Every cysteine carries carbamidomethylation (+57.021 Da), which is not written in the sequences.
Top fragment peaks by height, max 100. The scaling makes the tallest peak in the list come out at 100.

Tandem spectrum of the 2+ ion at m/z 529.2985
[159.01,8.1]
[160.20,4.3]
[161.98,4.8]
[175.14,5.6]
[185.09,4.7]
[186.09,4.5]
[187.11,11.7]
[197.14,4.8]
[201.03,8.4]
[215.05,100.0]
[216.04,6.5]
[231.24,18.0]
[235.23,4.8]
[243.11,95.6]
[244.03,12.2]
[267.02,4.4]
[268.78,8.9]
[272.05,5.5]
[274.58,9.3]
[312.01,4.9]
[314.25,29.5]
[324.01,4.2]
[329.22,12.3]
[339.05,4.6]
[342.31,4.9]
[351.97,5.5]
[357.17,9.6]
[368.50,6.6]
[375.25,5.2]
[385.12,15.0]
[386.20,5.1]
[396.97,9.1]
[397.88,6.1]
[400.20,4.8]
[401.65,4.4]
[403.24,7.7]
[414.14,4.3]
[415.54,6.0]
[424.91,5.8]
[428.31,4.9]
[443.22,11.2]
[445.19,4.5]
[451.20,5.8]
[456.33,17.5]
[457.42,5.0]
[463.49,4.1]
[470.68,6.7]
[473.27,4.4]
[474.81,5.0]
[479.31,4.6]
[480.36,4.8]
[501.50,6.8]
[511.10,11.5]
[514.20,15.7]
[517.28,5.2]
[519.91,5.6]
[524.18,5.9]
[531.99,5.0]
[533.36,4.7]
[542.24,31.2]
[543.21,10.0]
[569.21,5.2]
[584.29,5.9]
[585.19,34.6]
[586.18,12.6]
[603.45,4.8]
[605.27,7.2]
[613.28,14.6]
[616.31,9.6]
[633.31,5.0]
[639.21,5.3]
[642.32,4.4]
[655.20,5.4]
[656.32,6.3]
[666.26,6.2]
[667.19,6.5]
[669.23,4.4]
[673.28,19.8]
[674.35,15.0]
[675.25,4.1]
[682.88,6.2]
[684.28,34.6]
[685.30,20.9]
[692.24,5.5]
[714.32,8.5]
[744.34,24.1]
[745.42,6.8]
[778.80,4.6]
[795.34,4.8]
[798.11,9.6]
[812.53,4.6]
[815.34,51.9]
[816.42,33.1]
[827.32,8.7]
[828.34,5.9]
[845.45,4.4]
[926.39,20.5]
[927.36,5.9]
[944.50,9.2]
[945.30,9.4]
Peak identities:
  215.05 a2
  231.24 y2
  243.11 b2
  314.25 b7++ or b3
  357.17 a4
  385.12 b4
  386.20 b4 isotope
  542.24 y5-NH3
  543.21 y5-NH3 isotope
  616.31 y6
  656.32 y7-NH3
  673.28 y7
  744.34 y8
  745.42 y8 isotope
  815.34 y9
  816.42 y9 isotope
  827.32 b9
  828.34 b9 isotope
  926.39 b10
  944.50 y10
Proposed sequence: IEAAGGKAEVI - very high
Chemical formula: C46H80N12O16
Error: +0.9 ppm
Matched intensity: 46%
Protein's organism: Filifactor alocis

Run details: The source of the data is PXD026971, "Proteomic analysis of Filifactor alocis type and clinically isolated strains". The sample under study is from Filifactor alocis. Sample conditions: material: cells; medium: fastidious anaerobe agar; time: 3 days; extract: tryptic digest (PreOmics iST). The digest was prepared with trypsin. Peptides were fragmented with HCD and the spectra were recorded on Orbitrap Fusion. Expect fragment mass errors of up to 0.5 m/z.